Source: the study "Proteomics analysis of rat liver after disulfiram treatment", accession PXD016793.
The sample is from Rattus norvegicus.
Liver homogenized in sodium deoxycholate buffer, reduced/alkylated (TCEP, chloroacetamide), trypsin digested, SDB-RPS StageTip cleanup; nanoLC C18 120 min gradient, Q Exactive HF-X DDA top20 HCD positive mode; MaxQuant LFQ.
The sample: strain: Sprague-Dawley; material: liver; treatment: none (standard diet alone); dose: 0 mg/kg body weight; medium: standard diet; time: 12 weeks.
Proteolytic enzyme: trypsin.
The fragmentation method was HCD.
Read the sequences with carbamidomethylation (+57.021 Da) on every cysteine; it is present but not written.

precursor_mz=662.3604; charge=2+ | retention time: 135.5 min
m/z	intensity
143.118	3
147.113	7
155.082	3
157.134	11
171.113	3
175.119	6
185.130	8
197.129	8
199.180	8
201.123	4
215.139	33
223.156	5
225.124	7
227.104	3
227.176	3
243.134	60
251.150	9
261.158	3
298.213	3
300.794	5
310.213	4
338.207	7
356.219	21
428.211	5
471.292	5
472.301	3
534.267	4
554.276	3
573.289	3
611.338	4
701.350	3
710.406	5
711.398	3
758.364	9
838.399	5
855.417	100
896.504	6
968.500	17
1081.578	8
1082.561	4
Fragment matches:
ion	m/z
y1 +R	175.119
y4 +TFM	554.276
y5 +F	701.350
y6 +G	758.364
y7 +P	855.417
y7++	428.211
y8 +L	968.500
y9 +I	1081.578
b2 +EL	243.134
b3 +I	356.219
y7-NH3	838.399
b2-H2O	225.124
b3-H2O	338.207
a2	215.139
int PG	155.082
int LI-CO	199.180
int LI	227.176
Peptide call: ELILPGFTFMR
Certainty: 99%
Mods: none | Theoretical neutral mass: 1322.7057 Da | Share of listed intensity explained: 72% | Bonds covered: 7 of 10 | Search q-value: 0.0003 | Protein match: Sulfotransferase 2A6 (Sult2a6, P22789) | Residues: 236-246 | Taxon: Rattus norvegicus | Measured neutral mass: 1322.706 Da | Residues the ladder does not order: E1-L2, T8-M10